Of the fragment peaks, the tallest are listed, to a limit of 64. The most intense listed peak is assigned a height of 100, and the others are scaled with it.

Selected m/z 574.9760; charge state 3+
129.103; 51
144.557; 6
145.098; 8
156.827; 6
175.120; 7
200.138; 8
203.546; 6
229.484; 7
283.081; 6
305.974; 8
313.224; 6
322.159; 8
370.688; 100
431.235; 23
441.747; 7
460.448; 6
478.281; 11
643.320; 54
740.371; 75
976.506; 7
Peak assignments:
175.120 y1+
200.138 b2+
313.224 b3+
322.159 y5++
370.688 y6++
431.235 y3+
643.320 y5+
740.371 y6+
Matches:
  AKIQDKEGIPPDQQR (0.90)
Formula: C73H123N23O25 | Error: +0.1 ppm | Intensity explained: 69% | Bond coverage: 6 of 14 | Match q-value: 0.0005 | Stretches of unproven order: A1-K2, Q4-I9, P11-D12

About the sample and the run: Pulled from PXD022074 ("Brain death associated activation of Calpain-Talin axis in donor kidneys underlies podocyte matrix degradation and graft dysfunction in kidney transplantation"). The sample analysed here came from Homo sapiens. Experimental condition: run type: fraction series; material: kidney cortex biopsy, pooled; fraction: gel slice 24. Protease used: trypsin. Measurements were performed with Q Exactive HF as the instrument.